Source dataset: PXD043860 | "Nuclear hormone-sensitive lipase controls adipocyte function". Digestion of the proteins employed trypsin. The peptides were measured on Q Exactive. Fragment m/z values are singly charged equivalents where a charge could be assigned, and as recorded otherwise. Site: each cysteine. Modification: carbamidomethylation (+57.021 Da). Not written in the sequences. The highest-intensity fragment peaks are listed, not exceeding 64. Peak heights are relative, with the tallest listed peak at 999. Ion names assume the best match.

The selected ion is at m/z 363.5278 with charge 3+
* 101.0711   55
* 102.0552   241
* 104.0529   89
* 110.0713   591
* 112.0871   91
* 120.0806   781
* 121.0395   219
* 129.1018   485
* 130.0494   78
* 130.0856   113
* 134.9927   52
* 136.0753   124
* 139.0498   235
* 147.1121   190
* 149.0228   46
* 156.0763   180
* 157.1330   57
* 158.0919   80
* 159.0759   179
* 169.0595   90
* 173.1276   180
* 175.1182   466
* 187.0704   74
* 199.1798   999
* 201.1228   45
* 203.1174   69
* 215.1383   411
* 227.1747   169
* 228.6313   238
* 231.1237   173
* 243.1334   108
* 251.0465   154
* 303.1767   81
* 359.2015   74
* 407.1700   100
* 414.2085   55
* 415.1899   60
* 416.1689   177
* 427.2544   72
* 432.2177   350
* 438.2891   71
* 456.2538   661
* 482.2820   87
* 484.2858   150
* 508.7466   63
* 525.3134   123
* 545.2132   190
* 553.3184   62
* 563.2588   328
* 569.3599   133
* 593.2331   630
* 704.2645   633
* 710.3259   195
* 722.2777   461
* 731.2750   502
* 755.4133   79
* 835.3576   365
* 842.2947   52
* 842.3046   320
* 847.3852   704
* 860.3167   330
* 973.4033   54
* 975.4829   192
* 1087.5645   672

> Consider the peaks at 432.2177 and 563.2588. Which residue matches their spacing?
The spacing of 131.0411 matches methionine (M), whose residue mass is 131.0405.

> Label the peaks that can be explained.
175.12 y1
303.18 y2
432.22 y3
563.26 y4
710.33 y5
847.39 y6
975.48 y7
158.09 y1-NH3
414.21 y3-H2O
415.19 y3-NH3
545.21 internal-HFME
101.07 Q immonium
102.06 E immonium
104.05 M immonium
110.07 H immonium
112.09 R-NH3 immonium
120.08 F immonium

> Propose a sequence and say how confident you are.
LKHFMEQR
Estimated confidence: almost certain

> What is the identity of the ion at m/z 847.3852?
Peak m/z 847.3852 -> y6: the last 6 residues (HFMEQR), charge 1+.

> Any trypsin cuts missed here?
1 missed, following K2.